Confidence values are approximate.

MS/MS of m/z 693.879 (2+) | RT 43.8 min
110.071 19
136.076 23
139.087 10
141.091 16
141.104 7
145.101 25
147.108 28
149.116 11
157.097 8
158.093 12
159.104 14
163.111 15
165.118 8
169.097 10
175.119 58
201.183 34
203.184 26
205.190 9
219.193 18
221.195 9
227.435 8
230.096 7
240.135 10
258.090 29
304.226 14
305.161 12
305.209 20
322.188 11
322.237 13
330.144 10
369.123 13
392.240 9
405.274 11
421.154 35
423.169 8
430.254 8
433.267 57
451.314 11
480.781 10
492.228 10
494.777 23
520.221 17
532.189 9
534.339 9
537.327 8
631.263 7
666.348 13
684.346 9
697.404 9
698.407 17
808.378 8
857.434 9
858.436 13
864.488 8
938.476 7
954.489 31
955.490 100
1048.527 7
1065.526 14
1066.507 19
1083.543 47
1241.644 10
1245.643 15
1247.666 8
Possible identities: {"[+304.2054]-QPC[+57.0215]YVLFR": "confident, 99%"}
Modifications: an iTRAQ 8-plex tag on the N-terminus and carbamidomethylation on C3; Calculated monoisotopic mass: 1385.7432 Da; Share of listed intensity explained: 28%; Source protein: Twinfilin-1 (TWF1, A0A452FT74); Stretches of unproven order: V5-L6
Ion assignments:
- 175.12: y1
- 433.27: b1
- 421.15: internal-PC[+57.0215]Y
- 954.49: y7
- 136.08: Y immonium
- 520.22: internal-PC[+57.0215]YV
- 158.09: y1-NH3
- 305.16: y2-NH3
- 405.27: a1
- 322.19: y2
- 697.40: y5
- 857.43: y6
- 534.34: y4
- 423.17: internal-C[+57.0215]YV

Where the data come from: Organism of origin: Capra hircus. Sample conditions: strain: Anhui white goat; material: ovary; itraq mix: prepubertal and pubertal ovaries. Digestion: trypsin. The instrument used was Q Exactive HF.